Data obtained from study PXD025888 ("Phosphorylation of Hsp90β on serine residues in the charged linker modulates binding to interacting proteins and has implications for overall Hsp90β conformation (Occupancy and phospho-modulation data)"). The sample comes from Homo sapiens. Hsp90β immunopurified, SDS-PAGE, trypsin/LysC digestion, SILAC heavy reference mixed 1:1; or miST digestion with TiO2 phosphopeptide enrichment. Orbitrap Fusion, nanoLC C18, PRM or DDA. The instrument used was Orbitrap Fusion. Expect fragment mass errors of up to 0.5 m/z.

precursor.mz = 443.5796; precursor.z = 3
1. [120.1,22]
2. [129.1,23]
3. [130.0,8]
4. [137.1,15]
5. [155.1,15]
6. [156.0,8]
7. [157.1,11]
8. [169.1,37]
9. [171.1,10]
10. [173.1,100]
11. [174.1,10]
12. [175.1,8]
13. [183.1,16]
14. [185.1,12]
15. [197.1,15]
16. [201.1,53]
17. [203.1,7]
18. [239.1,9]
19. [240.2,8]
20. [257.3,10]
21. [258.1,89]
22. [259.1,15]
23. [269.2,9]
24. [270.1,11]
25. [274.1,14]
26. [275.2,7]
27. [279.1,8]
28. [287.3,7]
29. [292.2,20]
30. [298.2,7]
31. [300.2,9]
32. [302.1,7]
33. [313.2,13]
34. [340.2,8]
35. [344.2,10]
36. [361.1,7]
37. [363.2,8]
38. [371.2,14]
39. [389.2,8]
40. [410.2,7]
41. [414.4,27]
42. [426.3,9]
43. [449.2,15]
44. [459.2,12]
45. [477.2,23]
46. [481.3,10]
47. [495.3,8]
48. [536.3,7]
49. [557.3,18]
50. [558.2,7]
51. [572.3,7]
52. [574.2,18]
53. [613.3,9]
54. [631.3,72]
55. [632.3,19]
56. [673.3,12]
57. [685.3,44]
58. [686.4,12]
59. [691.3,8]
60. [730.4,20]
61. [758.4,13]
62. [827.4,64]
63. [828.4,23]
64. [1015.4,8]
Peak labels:
173.1,a2
631.3,y6
827.4,y8
201.1,b2
414.4,y8^2
477.2,y4
828.4,y8 iso1
730.4,y7
292.2,y2
632.3,y6 iso1
574.2,y5
557.3,y5-NH3
183.1,b2-H2O
155.1,y1
371.2,b4
274.1,y2-H2O
459.2,y4-H2O
300.2,b6^2
239.1,y4^2
363.2,y3
1015.4,y10
558.2,y5-NH3 iso1
Suggested sequence: ISLGMPVGPNAHK(+8.01) (prob. 0.99)
Molecular formula: C52[13C]6H97N15[15N]2O16S; Mass error: +0.6 ppm; Bond coverage: 11 of 12; From protein: Splicing factor 3B subunit 2 (SF3B2, Q13435); Location: 615-627; Species: Homo sapiens; Measured neutral mass: 1327.717 Da; Residues the ladder does not order: I1-S2